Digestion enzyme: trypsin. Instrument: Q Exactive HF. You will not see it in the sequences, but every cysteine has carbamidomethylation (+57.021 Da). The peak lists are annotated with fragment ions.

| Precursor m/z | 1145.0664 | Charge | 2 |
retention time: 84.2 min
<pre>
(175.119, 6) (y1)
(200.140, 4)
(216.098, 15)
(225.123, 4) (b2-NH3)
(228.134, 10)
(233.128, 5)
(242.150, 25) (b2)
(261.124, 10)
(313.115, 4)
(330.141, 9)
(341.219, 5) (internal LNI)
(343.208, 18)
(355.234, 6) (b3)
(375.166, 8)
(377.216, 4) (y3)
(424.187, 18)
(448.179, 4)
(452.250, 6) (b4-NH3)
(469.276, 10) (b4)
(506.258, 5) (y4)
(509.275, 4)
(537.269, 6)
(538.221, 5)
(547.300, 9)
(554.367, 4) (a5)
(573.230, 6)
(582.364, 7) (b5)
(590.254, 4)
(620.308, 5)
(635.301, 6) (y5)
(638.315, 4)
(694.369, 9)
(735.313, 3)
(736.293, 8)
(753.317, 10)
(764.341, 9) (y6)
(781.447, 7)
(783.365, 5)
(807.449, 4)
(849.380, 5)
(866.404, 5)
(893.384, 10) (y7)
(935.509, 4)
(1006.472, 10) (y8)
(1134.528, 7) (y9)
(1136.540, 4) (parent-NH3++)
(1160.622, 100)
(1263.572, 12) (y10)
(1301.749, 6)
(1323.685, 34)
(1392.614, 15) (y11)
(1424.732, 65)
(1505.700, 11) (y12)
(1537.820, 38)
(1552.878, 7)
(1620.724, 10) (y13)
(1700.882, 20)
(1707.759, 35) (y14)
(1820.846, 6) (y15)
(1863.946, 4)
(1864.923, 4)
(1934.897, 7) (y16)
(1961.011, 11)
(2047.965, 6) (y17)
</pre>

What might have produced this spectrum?
LQLNISDLEEQLEEEETTR - highly likely
Another precursor seems to contribute: SQNPYYITYPQQLFGFPAR (2+, m/z 1145.57): b2 216.098, b3 330.141, y3 343.208, y5 547.300, b5 590.254, y6 694.369, b6 753.317, y7 807.449, b7 866.404, y8 935.509, y10 1160.622, y11 1323.685, y12 1424.732, y13 1537.820, y14 1700.882, y15 1863.946